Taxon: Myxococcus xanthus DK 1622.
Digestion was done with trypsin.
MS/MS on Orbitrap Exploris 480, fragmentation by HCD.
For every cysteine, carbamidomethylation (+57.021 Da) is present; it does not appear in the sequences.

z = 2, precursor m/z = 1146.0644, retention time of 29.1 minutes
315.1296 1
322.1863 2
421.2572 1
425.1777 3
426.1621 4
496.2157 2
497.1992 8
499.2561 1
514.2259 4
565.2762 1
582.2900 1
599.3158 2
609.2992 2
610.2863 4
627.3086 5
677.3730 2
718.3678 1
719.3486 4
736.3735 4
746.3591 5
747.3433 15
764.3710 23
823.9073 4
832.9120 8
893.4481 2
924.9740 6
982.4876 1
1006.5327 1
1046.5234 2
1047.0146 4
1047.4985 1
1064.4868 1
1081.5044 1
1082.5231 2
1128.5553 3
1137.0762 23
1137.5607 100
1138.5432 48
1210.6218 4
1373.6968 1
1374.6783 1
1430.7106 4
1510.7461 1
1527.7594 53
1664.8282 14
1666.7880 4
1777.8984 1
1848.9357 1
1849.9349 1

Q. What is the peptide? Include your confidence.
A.
#1 QAGADAIHPGYGFLSENAAFVR - 0.99

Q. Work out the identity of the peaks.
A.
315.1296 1 internal ENA
322.1863 2 internal AIH
421.2572 1 y3
425.1777 3 b5-H2O
426.1621 4 b5-NH3
496.2157 2 b6-H2O
497.1992 8 b6-NH3
499.2561 1 ?
514.2259 4 b6
565.2762 1 ?
582.2900 1 ?
599.3158 2 a7
609.2992 2 b7-H2O
610.2863 4 b7-NH3
627.3086 5 b7
677.3730 2 y6
718.3678 1 ?
719.3486 4 ?
736.3735 4 a8
746.3591 5 b8-H2O
747.3433 15 b8-NH3
764.3710 23 b8
823.9073 4 y15-H2O^2+
832.9120 8 y15^2+
893.4481 2 y8
924.9740 6 y17^2+
982.4876 1 y18^2+
1006.5327 1 y9
1046.5234 2 y20^2+
1047.0146 4 ?
1047.4985 1 ?
1064.4868 1 b11-NH3
1081.5044 1 b11
1082.5231 2 ?
1128.5553 3 ?
1137.0762 23 precursor-H2O^2+
1137.5607 100 precursor-NH3^2+
1138.5432 48 b12
1210.6218 4 y11
1373.6968 1 y12
1374.6783 1 ?
1430.7106 4 y13
1510.7461 1 y14-NH3
1527.7594 53 y14
1664.8282 14 y15
1666.7880 4 ?
1777.8984 1 y16
1848.9357 1 y17
1849.9349 1 y17 isotope

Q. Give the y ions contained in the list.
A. y3, y6, y8, y9, y11, y12, y13, y14, y15, y16, y17, y18 and y20.

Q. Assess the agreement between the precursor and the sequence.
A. m/z (calc) = 1146.0638; error = +0.5 ppm.

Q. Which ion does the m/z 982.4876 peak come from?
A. m/z 982.4876, ion y18^2+, the last 18 residues (DAIHPGYGFLSENAAFVR), charge 2+.